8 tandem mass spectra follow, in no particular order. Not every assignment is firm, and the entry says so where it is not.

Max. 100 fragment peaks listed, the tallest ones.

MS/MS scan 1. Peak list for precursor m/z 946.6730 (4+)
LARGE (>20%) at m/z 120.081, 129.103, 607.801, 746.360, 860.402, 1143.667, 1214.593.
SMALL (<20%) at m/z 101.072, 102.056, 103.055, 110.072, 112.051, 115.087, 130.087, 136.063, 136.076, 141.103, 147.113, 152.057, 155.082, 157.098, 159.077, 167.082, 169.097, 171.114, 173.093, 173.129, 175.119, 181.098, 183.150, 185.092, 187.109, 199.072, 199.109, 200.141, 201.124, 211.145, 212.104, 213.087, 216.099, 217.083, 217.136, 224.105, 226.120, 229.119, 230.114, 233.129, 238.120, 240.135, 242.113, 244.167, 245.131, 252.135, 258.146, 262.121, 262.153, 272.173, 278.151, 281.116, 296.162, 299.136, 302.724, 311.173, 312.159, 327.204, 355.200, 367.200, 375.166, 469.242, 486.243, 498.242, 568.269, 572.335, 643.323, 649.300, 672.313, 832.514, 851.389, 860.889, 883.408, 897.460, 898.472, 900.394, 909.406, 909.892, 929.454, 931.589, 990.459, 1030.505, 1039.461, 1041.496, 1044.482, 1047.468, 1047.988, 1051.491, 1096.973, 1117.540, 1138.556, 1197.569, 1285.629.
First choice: SAPPTAMSS[Phospho]PNVSPPHSYSPYNFAPSGLNPYSHSR picked at isotope +2, unlikely, 25% or SAPPTAMSSPNVS[Phospho]PPHSYSPYNFAPSGLNPYSHSR picked at isotope +2, unlikely, 20% or SAPPTAMSSPNVSPPHSYS[Phospho]PYNFAPSGLNPYSHSR picked at isotope +2, unlikely, 10% or SAPPTAMS[Phospho]SPNVSPPHSYSPYNFAPSGLNPYSHSR picked at isotope +2, unlikely, 5%
Fragment annotation, taking the likeliest candidate: 110.07 -> Imm-H | 120.08 -> Imm-F | 136.08 -> Imm-Y | 159.08 -> b2 | 175.12 -> y1 | 224.11 -> internal-PSG-H2O | 238.12 -> b3-H2O | 240.14 -> internal-SGL-H2O | 242.11 -> internal-PSG | 258.15 -> internal-SGL | 262.15 -> y2 | 278.15 -> internal-PPT-H2O | 296.16 -> internal-PPT | 311.17 -> internal-PNV | 355.20 -> internal-PSGL | 367.20 -> internal-APPT | 375.17 -> internal-PYN | 469.24 -> internal-PSGLN | 486.24 -> y4 | 498.24 -> internal-PPTAM | 607.80 -> y11^2 | 643.32 -> y12^2 | 649.30 -> y5 | 746.36 -> y6 | 860.40 -> y7 | 1030.51 -> y9 | 1117.54 -> y10 | 1197.57 -> y11-NH3 | 1214.59 -> y11 | 1285.63 -> y12

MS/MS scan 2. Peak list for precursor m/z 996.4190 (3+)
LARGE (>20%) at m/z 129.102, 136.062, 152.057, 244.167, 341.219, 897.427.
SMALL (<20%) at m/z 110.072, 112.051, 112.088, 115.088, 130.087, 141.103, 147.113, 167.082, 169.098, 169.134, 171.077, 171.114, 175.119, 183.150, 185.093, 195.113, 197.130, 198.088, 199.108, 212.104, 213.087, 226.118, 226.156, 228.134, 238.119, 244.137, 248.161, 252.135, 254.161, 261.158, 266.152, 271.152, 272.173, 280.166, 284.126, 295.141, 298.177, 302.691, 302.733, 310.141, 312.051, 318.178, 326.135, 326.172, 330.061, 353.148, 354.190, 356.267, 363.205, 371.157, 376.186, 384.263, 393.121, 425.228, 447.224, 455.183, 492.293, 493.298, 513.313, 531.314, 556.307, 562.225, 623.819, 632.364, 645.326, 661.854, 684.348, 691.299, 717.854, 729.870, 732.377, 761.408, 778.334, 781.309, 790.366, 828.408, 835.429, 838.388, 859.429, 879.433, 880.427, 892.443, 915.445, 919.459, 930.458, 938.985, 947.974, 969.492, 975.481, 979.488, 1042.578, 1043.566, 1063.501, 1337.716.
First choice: RNT[Phospho]AS[Phospho]SVATLS[Phospho]SNPDGTLGKVDEEGNK, unlikely, 15% or RNT[Phospho]AS[Phospho]SVATLSS[Phospho]NPDGTLGKVDEEGNK, unlikely, 15% or RNT[Phospho]ASS[Phospho]VATLS[Phospho]SNPDGTLGKVDEEGNK, unlikely, 15% or RNT[Phospho]ASS[Phospho]VATLSS[Phospho]NPDGTLGKVDEEGNK, unlikely, 15%
Fragment annotation, taking the likeliest candidate: 112.09 -> Imm-R-NH3 | 129.10 -> y1-H2O | 130.09 -> y1-NH3 | 147.11 -> y1 | 261.16 -> y2 | 271.15 -> b2 | 318.18 -> y3 | 354.19 -> b3-H3PO4 | 425.23 -> b4-H3PO4 | 447.22 -> y4 | 623.82 -> y12^2 | 691.30 -> y6 | 729.87 -> y14^2 | 778.33 -> b7-H3PO4 | 790.37 -> y7 | 975.48 -> y9 | 1063.50 -> b10-H3PO4

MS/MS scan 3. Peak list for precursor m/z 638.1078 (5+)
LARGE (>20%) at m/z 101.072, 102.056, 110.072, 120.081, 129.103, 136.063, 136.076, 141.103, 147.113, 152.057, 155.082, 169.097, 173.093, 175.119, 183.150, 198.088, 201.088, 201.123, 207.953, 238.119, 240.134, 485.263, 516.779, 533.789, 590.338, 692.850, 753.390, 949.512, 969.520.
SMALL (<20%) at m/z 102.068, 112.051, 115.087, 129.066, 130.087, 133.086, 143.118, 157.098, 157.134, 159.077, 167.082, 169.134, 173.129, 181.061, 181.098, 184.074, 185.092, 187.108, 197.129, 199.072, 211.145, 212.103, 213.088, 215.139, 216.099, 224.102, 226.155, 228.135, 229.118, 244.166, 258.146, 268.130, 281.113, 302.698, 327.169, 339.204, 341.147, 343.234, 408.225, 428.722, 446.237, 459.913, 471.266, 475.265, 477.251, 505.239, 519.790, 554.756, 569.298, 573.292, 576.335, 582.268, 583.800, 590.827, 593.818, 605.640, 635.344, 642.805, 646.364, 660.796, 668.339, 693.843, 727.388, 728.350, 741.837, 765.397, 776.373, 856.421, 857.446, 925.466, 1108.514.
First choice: KLGHSEFGLPIQSAAPST[Phospho]PGT[Phospho]PVDSTFKR picked at isotope +1, possible, 50% or KLGHSEFGLPIQSAAPS[Phospho]TPGT[Phospho]PVDSTFKR picked at isotope +1, unlikely, 35%
Protein: Acetyl-CoA carboxylase (NCU08535, Q7SBL5)
Taxon: Neurospora crassa
Fragment annotation, taking the likeliest candidate: 101.07 -> Imm-Q | 102.06 -> Imm-E | 110.07 -> Imm-H | 120.08 -> Imm-F | 141.10 -> b3-H2O^2 | 175.12 -> y1 | 240.13 -> internal-AAP | 327.17 -> internal-SAAP | 339.20 -> internal-PIQ | 428.72 -> b8^2 | 475.27 -> y8^2 | 485.26 -> b9^2 | 516.78 -> y9-H3PO4^2 | 533.79 -> b10^2 | 590.34 -> b11^2 | 593.82 -> y11-H3PO4^2 | 642.81 -> y11^2 | 753.39 -> y6 | 776.37 -> y14-H3PO4^2 | 949.51 -> y8 | 969.52 -> b9

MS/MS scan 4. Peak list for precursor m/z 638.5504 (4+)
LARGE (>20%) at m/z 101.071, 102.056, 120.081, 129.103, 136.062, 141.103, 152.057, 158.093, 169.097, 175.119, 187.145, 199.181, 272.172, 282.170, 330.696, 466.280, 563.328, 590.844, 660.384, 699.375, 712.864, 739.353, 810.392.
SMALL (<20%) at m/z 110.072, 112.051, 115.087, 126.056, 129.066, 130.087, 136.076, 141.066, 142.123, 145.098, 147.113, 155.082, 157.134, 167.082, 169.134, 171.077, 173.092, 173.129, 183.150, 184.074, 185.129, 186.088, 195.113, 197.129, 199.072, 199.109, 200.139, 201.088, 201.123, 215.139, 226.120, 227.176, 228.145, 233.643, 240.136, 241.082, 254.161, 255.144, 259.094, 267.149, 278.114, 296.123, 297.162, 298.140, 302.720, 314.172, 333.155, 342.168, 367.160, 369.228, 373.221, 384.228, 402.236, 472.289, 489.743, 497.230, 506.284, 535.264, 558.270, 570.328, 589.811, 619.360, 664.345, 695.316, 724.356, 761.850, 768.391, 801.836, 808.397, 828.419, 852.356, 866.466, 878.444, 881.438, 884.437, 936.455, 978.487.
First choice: EIDLS[Phospho]AISSSSSTSSM[Oxidation]PPIPPPPR picked at isotope +2, unlikely, 20% or EIDLSAIS[Phospho]SSSSTSSM[Oxidation]PPIPPPPR picked at isotope +2, unlikely, 10% or EIDLSAISSS[Phospho]SSTSSM[Oxidation]PPIPPPPR picked at isotope +2, unlikely, 5% or EIDLSAISSSS[Phospho]STSSM[Oxidation]PPIPPPPR picked at isotope +2, unlikely, 5%
Fragment annotation, taking the likeliest candidate: 102.06 -> a1 | 158.09 -> y1-NH3 | 175.12 -> y1 | 215.14 -> a2 | 233.64 -> y4^2 | 254.16 -> y2-H2O | 255.14 -> y2-NH3 | 272.17 -> y2 | 282.17 -> y5^2 | 369.23 -> y3 | 466.28 -> y4 | 563.33 -> y5 | 768.39 -> y15-H2O^2

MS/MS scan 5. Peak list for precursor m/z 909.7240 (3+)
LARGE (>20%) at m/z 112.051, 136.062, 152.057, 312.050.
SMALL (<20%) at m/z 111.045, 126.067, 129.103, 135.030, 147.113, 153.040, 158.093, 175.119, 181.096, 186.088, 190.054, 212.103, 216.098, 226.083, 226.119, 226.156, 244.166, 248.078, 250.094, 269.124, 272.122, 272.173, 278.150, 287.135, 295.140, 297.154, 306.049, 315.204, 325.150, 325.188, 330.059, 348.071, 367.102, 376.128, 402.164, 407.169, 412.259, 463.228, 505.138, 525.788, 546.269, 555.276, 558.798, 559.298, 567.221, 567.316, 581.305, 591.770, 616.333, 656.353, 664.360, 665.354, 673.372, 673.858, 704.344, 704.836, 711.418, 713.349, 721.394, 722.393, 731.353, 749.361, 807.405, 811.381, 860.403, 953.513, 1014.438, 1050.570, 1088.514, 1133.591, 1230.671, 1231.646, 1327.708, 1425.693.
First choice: NATS[Phospho]S[Phospho]PQVTNAAPPT[Phospho]PNQGNKPAPK, possible, 50% or NATSS[Phospho]PQVT[Phospho]NAAPPT[Phospho]PNQGNKPAPK, unlikely, 20% or NAT[Phospho]SS[Phospho]PQVTNAAPPT[Phospho]PNQGNKPAPK, unlikely, 20% or NATS[Phospho]SPQVT[Phospho]NAAPPT[Phospho]PNQGNKPAPK, unlikely, 5%
Protein: SOM1 protein (NCU05791, V5IKI4)
Taxon: Neurospora crassa
Fragment annotation, taking the likeliest candidate: 129.10 -> y1-H2O | 147.11 -> y1 | 158.09 -> a2 | 186.09 -> b2 | 226.16 -> y2-H2O | 244.17 -> y2 | 269.12 -> b3-H2O | 287.14 -> b3 | 315.20 -> y3 | 325.19 -> internal-PQV | 376.13 -> internal-PPT[Phospho] | 412.26 -> y4 | 525.79 -> y10^2 | 664.36 -> y13-H3PO4^2 | 704.34 -> y13-H2O^2 | 704.84 -> y13-NH3^2 | 711.42 -> y7 | 713.35 -> y13^2 | 953.51 -> y9 | 1050.57 -> y10 | 1230.67 -> y12-H3PO4 | 1327.71 -> y13-H3PO4 | 1425.69 -> y13

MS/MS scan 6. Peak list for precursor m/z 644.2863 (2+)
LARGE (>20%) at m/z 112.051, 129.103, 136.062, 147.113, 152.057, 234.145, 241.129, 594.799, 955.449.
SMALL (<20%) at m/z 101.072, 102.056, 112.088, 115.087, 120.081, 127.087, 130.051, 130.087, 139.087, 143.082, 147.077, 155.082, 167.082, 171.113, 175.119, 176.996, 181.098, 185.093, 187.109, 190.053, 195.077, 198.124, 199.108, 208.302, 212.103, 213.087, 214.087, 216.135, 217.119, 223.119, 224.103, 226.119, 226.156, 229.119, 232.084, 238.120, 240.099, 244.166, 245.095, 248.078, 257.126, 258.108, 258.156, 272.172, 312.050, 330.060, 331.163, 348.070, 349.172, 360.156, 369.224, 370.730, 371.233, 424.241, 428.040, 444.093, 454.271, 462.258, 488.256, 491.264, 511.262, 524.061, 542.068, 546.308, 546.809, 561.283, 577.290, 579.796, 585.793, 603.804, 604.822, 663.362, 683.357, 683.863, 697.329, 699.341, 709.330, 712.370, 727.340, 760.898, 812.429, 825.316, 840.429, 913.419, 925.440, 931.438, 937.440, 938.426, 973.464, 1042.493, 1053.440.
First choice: TRPS[Phospho]SSEIDSK picked at isotope +1, possible, 45% or TRPSS[Phospho]SEIDSK picked at isotope +1, unlikely, 35% or TRPSSS[Phospho]EIDSK picked at isotope +1, unlikely, 15%
Protein: ELK domain-containing protein (NCU04826, Q7S6K9)
Taxon: Neurospora crassa
Fragment annotation, taking the likeliest candidate: 102.06 -> Imm-E | 112.09 -> Imm-R-NH3 | 129.10 -> y1-H2O | 130.09 -> y1-NH3 | 147.11 -> y1 | 216.14 -> y2-H2O | 217.12 -> y2-NH3 | 234.15 -> y2 | 241.13 -> b2-NH3 | 258.16 -> b2 | 331.16 -> y3-H2O | 349.17 -> y3 | 462.26 -> y4 | 511.26 -> b5-H3PO4 | 594.80 -> p-H3PO4^2 | 727.34 -> b7-H3PO4 | 825.32 -> b7 | 840.43 -> b8-H3PO4 | 931.44 -> y9-H3PO4 | 955.45 -> b9-H3PO4

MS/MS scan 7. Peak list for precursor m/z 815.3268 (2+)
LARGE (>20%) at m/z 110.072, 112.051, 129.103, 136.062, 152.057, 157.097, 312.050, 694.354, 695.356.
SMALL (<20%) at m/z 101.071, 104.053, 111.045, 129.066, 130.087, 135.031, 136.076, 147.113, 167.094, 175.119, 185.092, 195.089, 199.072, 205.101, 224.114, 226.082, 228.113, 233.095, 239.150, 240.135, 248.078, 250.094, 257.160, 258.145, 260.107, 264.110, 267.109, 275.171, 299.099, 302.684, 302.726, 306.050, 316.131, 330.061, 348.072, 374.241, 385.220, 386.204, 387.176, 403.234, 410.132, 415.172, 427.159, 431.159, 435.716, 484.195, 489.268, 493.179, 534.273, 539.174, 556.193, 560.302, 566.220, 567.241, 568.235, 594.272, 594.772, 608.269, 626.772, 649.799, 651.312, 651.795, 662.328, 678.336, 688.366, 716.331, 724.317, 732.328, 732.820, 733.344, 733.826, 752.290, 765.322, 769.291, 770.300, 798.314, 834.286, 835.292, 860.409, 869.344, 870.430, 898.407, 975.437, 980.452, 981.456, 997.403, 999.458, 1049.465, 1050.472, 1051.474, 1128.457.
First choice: TMT[Phospho]DTEHAQMQQK picked at isotope +1, likely, 75% or T[Phospho]MTDTEHAQMQQK picked at isotope +1, unlikely, 10% or TMTDT[Phospho]EHAQMQQK picked at isotope +1, unlikely, 10%
Protein: non-specific serine/threonine protein kinase (stk-40, Q7SBQ8)
Taxon: Neurospora crassa
Fragment annotation, taking the likeliest candidate: 101.07 -> Imm-Q | 104.05 -> Imm-M | 110.07 -> Imm-H | 129.10 -> y1-H2O | 130.09 -> y1-NH3 | 147.11 -> y1 | 205.10 -> a2 | 233.10 -> b2 | 257.16 -> y2-H2O | 258.15 -> y2-NH3 | 275.17 -> y2 | 316.13 -> b3-H3PO4 | 385.22 -> y3-H2O | 386.20 -> y3-NH3 | 403.23 -> y3 | 431.16 -> b4-H3PO4 | 435.72 -> y7^2 | 534.27 -> y4 | 608.27 -> y10^2 | 649.80 -> y11-H3PO4^2 | 662.33 -> y5 | 716.33 -> y6-NH3 | 798.31 -> b7-H3PO4 | 869.34 -> b8-H3PO4 | 870.43 -> y7 | 981.46 -> y8-H2O | 997.40 -> b9-H3PO4 | 999.46 -> y8 | 1128.46 -> b10-H3PO4

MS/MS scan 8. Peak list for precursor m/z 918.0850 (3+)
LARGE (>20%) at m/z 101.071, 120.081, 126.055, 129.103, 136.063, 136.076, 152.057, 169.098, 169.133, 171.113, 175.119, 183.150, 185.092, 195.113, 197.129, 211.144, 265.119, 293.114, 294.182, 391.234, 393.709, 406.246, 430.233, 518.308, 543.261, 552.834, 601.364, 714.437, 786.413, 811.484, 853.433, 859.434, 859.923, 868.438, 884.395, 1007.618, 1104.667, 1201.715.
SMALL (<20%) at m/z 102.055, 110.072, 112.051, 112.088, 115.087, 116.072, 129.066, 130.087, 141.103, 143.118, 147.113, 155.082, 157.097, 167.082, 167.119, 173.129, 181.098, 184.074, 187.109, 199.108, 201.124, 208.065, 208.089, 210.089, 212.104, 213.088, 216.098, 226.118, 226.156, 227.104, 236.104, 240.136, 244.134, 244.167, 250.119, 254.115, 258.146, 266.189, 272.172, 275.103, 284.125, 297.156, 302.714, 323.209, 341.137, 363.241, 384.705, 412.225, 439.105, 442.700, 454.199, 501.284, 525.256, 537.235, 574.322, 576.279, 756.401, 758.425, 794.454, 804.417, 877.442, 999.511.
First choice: GSIMT[Phospho]APC[Carbamidomethyl]T[Phospho]PSGETPPPVPPVPVFR picked at isotope +1, unlikely, 30% or GSIMT[Phospho]APC[Carbamidomethyl]TPSGET[Phospho]PPPVPPVPVFR picked at isotope +1, unlikely, 20% or GSIMTAPC[Carbamidomethyl]T[Phospho]PSGET[Phospho]PPPVPPVPVFR picked at isotope +1, unlikely, 15% or GSIMT[Phospho]APC[Carbamidomethyl]TPS[Phospho]GETPPPVPPVPVFR picked at isotope +1, unlikely, 10%
Fragment annotation, taking the likeliest candidate: 102.06 -> Imm-E | 112.09 -> Imm-R-NH3 | 120.08 -> Imm-F | 175.12 -> y1 | 240.14 -> b3-H2O | 258.15 -> b3 | 294.18 -> internal-PPV | 391.23 -> internal-PPPV | 406.25 -> y7^2 | 439.11 -> internal-PC[Carbamidomethyl]T[Phospho] | 501.28 -> y4-NH3 | 518.31 -> y4 | 543.26 -> b6-H3PO4 | 552.83 -> y10^2 | 601.36 -> y11^2 | 714.44 -> y6 | 794.45 -> y7-NH3 | 811.48 -> y7 | 1007.62 -> y9 | 1104.67 -> y10 | 1201.72 -> y11

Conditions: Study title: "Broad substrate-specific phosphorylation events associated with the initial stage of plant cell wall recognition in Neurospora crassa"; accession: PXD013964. The sample derives from Neurospora crassa. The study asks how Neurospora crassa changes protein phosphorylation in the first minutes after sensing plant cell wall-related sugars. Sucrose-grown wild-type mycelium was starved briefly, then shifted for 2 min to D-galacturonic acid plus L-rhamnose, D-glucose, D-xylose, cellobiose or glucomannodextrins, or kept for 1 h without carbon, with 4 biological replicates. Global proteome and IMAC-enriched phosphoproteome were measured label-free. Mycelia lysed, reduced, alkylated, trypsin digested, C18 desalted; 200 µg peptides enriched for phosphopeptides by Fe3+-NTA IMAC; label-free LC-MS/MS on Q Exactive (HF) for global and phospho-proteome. enzyme=trypsin.